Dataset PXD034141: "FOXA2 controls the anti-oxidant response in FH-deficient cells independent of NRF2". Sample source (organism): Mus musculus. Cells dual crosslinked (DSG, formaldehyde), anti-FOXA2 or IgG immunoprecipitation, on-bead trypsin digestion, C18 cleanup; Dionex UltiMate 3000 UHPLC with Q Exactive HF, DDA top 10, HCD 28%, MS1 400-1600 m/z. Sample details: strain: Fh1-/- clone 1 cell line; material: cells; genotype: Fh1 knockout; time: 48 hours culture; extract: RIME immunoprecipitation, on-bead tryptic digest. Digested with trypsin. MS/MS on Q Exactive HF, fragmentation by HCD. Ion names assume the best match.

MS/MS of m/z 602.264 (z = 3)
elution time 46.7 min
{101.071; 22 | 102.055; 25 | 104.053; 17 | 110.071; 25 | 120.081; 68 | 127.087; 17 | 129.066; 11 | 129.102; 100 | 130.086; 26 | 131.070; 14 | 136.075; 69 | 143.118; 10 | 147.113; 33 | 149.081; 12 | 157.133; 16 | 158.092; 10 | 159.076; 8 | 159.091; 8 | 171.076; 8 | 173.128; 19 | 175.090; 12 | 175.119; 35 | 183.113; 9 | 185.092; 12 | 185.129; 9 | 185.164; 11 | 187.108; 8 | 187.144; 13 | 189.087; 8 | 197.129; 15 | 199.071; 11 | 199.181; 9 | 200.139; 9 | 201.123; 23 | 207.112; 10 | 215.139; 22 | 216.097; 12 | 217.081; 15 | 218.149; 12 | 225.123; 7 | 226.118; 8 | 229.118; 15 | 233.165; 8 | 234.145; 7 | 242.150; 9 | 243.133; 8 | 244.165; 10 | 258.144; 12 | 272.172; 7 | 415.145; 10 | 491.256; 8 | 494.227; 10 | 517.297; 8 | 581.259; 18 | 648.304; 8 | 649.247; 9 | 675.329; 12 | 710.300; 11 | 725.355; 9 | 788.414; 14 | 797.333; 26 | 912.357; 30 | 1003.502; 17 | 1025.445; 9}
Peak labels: 102.055 imm E, 104.053 imm M, 129.102 y1-H2O, 130.086 y1-NH3, 136.075 imm Y, 147.113 y1, 173.128 a2, 183.113 b2-H2O, 201.123 b2, 258.144 y2-H2O, 494.227 y4, 581.259 y5, 710.300 y6, 797.333 y7, 912.357 y8, 1025.445 y9
Rank 1: ISEDTYALDSESSMEK
Estimated confidence: very high
PTMs: none
Molecular formula: C74H117N17O33S
Theoretical neutral mass: 1803.7720 Da
Backbone bonds with an ion: 8 of 15
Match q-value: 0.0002
Protein match: Pescadillo homolog (Pes1, Q9EQ61)
Residues: 260-275
Order not fixed by the main ion series: I1-S2, E3-A7, S13-E15